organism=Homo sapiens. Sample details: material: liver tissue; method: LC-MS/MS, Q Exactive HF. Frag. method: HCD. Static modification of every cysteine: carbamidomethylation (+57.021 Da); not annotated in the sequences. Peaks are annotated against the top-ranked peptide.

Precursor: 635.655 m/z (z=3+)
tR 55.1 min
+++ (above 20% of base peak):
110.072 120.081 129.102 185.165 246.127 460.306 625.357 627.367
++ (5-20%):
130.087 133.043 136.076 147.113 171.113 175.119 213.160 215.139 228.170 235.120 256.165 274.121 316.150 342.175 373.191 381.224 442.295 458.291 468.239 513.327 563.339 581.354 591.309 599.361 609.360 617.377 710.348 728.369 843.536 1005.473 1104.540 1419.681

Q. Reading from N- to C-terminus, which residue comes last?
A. Lysine, written K.

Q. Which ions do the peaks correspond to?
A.
immonium H	110.072
y1-H2O	129.102
y1-NH3	130.087
immonium C(cam)	133.043
immonium Y	136.076
y1	147.113
a2	185.165
b2	213.160
int TDV	316.150
b3	373.191
y6	591.309
y13²⁺	710.348
y7	728.369
y9	1005.473
y10	1104.540
y13	1419.681

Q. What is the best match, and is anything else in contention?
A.
- VICITDVVYNHTAANSK - 0.99

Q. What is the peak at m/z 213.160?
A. The m/z 213.160 peak is b2, meaning the first 2 residues (VI), charge 1+.

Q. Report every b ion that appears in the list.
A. b2 and b3.

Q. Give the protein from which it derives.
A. Glycogen debranching enzyme (AGL, P35573), residues 210 to 226.

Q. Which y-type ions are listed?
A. y1, y6, y7, y9, y10 and y13.